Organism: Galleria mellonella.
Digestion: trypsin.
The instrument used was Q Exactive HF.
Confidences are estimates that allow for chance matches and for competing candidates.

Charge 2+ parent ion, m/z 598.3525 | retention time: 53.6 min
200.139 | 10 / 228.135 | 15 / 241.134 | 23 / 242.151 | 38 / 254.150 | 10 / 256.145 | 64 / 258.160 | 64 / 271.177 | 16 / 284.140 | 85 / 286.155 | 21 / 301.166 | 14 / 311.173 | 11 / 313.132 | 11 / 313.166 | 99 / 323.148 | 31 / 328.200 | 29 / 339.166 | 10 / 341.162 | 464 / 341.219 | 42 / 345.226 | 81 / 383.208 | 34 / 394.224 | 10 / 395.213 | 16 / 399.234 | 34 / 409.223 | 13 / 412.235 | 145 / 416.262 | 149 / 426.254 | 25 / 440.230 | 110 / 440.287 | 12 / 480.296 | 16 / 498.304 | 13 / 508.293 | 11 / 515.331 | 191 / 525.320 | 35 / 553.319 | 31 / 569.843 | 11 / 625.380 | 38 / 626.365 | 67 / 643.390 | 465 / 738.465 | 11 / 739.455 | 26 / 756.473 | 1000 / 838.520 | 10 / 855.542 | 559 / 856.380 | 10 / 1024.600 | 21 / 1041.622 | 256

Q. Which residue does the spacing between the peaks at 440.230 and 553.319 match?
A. With a residue mass of 113.084, leucine or isoleucine (L/I) matches the gap of 113.089.

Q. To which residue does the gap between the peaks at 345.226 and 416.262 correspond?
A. The match is alanine (A): gap 71.036, residue mass 71.037.

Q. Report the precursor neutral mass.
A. 1194.690 Da, where the mass equals 2 times (m/z − 1.00728).

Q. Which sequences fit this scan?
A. GPWVLQVAGLR
Conf.: 0.99

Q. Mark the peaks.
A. y7 = 756.47, y8 = 855.54, y6 = 643.39, b3 = 341.16, y9 = 1041.62, y5 = 515.33, y4 = 416.26, a4 = 412.24, b4 = 440.23, a3 = 313.17, internal-PW = 284.14, y3 = 345.23, y6-NH3 = 626.37, internal-PW-CO = 256.15, internal-WV-CO = 258.16, internal-VLQ = 341.22, internal-LQ = 242.15, a5 = 525.32, internal-PWV = 383.21, y4-NH3 = 399.23, b3-H2O = 323.15, b5 = 553.32, y3-NH3 = 328.20, y7-NH3 = 739.46, internal-WV = 286.16, y9-NH3 = 1024.60, y2-NH3 = 271.18, internal-QV = 228.14, y5-NH3 = 498.30, internal-VLQV = 440.29, y10^2 = 569.84, internal-QV-CO = 200.14, y8-NH3 = 838.52

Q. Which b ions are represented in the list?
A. b3, b4 and b5.

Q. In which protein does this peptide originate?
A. apyrase (Apl, A0A3G1T1Q5), residues 446 to 456 (other genes whose proteins hold it: 1).

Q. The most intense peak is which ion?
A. m/z 756.473 is y7: the last 7 residues (LQVAGLR), charge 1+.

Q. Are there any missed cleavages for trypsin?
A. Zero.